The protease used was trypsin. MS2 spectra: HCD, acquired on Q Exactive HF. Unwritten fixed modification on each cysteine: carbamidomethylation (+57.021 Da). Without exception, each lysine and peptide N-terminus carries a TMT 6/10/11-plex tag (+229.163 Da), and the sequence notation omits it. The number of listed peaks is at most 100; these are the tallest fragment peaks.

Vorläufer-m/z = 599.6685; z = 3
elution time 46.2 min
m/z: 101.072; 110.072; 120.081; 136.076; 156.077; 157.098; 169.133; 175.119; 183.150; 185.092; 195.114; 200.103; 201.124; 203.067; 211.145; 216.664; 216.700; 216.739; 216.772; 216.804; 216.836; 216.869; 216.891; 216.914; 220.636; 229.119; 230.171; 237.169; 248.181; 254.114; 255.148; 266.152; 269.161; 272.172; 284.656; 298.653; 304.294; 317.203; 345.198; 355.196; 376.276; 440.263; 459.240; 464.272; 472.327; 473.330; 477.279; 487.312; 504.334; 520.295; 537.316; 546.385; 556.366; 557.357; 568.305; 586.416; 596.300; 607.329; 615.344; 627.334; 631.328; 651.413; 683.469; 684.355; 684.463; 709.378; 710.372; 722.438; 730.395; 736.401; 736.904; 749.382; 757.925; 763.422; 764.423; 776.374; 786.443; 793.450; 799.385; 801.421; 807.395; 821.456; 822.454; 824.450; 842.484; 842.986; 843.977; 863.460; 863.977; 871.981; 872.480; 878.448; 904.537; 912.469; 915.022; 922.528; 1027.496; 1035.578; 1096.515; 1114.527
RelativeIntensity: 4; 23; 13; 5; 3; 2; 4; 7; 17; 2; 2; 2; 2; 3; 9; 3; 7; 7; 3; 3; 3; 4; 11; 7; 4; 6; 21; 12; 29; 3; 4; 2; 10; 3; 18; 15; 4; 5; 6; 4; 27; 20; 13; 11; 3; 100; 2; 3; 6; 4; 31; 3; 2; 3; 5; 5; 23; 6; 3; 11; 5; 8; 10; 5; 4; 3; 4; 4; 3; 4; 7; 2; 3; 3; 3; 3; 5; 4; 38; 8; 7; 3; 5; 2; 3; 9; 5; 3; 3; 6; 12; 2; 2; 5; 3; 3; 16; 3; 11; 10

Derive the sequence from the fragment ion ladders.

A neutral mass of 1795.984 Da follows from the precursor at m/z 599.6685 with charge 3+.

With water plus a proton (19.018) as the starting point, the y ladder from the C-terminus reads:
y1 376.276: +357.258 = K(+229.16)
y2 473.330: +97.054 = P
y3 586.416: +113.086 = L/I
y4 683.469: +97.053 = P
The gap from the last y ion to the whole peptide (MH+) is 1113.52, which corresponds to a stretch of undetermined residues

b series, read from the N-terminus, beginning at a proton (1.007):
b1 317.203: +316.196 = S with the terminal +229.16
b2 464.272: +147.069 = F
b3 627.334: +163.062 = Y
b4 684.355: +57.021 = G
b5 799.385: +115.030 = D
b6 912.469: +113.084 = L/I
b7 1027.496: +115.027 = D
b8 1114.527: +87.031 = S

The peptide in the match is SFYGDLDSPLPK, at 1795.976 Da by calculation. Telling L from I takes more than these masses.

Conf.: very strong, 99%
Annotated peaks:
- 120.081: imm F
- 136.076: imm Y
- 230.171: cleaved tag
- 237.169: y2(2+)
- 317.203: b1
- 376.276: y1
- 464.272: b2
- 473.330: y2
- 586.416: y3
- 627.334: b3
- 683.469: y4
- 684.355: b4
- 799.385: b5
- 912.469: b6
- 1027.496: b7
- 1096.515: b8-18
- 1114.527: b8